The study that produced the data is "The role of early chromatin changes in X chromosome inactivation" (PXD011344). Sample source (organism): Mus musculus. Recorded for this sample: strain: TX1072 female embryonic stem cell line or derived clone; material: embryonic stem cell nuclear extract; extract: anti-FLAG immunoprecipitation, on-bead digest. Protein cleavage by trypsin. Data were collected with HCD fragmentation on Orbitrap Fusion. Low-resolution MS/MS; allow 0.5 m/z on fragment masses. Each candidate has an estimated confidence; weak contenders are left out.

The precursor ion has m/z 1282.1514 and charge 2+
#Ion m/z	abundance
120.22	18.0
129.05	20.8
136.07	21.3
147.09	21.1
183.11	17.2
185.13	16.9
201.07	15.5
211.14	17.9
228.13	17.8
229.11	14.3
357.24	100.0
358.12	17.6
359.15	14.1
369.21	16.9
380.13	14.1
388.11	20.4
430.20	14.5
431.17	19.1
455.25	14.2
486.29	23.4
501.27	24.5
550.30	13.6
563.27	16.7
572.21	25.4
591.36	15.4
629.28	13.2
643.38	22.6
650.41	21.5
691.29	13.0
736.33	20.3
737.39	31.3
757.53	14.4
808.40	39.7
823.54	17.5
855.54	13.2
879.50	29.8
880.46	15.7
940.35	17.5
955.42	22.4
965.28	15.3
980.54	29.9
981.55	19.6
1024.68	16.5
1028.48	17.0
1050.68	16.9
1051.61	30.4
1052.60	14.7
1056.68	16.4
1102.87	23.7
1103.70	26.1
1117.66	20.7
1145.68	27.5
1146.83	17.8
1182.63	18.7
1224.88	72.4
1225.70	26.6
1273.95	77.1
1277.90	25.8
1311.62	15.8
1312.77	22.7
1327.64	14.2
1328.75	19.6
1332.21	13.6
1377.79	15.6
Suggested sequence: DNEVRELVTGTLWNLSSYEPLK
Posterior probability: 98%
Close rivals: none found
Molecular formula: C114H179N29O38
Monoisotopic mass: 2562.2966 Da
Error: -3.3 ppm
Matched intensity: 35%
Bonds covered: 10 of 21
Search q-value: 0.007
Measured neutral mass: 2562.288 Da
Stretches of unproven order: N2-V8, G10-L12, N14-L15, S17-Y18, P20-L21
Explained peaks:
y1-H2O: 129.05
immonium Y: 136.07
y1: 147.09
y3: 357.24
y3 iso1: 358.12
a4: 430.20
y4: 486.29
y6: 736.33
b13 2+: 757.53
y7: 823.54
b8: 955.42
a9: 1028.48
y9: 1050.68
b9: 1056.68
y21 2+: 1224.88
precursor-NH3 2+: 1273.95
b12: 1327.64